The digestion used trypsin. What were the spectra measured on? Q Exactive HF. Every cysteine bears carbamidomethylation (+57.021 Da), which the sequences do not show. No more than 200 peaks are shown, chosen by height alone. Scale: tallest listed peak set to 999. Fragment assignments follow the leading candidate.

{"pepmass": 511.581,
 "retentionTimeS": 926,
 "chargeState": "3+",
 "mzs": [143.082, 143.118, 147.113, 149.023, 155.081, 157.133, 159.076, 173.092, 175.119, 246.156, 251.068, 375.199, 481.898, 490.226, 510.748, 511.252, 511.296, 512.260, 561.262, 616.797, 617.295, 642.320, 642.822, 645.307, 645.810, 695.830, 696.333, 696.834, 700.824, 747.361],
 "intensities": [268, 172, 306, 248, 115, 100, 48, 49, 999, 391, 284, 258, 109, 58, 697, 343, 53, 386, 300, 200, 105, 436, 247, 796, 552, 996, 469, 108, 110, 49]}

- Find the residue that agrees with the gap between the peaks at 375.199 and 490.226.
  The step is 115.027; aspartate (D) has residue mass 115.027 and matches it.

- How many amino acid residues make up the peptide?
  It contains 15 residues.

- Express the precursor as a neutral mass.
  That works out to 1531.721 Da: (m/z − 1.00728) × 3.

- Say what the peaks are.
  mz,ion
175.119,y1 +R
246.156,y2 +A
375.199,y3 +E
490.226,y4 +D
561.262,y5 +A
616.797,y11^2+
645.307,y12^2+ +G
695.830,y13^2+ +T
143.082,b2 +AA
642.320,y6-H2O
155.081,int(AT-H2O)
159.076,int(TG)
173.092,int(AT)
617.295,y11^2+ M+1
645.810,y12^2+ M+1
696.333,y13^2+ M+1
696.834,y13^2+ M+2

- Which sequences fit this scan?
  * AATGGTREEVADEAR, 99%

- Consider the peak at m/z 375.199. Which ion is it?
  m/z 375.199 represents y3, namely the last 3 residues (EAR), charge 1+.